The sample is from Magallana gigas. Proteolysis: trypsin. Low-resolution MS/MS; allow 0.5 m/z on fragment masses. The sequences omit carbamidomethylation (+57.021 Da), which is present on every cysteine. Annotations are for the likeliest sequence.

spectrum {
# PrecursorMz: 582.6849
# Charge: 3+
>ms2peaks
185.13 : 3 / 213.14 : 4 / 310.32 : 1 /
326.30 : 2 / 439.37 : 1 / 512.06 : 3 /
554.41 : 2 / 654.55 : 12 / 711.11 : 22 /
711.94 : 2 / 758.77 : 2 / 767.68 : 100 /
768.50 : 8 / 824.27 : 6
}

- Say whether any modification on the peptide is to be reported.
  None.

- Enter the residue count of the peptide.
  It contains 15 residues.

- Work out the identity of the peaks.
  554.41 (y9(2+)), 711.11 (y12(2+)), 767.68 (y13(2+)), 512.06 (y13(3+)), 824.27 (y14(2+)), 213.14 (b2), 326.30 (b3), 185.13 (a2), 654.55 (y11(2+) or b12(2+))

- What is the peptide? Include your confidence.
  VLLLEAVINTIKEYK
Estimated confidence: 0.99

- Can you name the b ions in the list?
  b2 and b3.

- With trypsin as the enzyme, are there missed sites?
  missed=1; after K12.

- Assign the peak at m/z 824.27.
  That peak, m/z 824.27, is y14(2+): the last 14 residues (LLLEAVINTIKEYK), charge 2+.

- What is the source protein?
  (S)-3-amino-2-methylpropionate transaminase (CGI_10025808, K1QXS3), residues 331 to 345.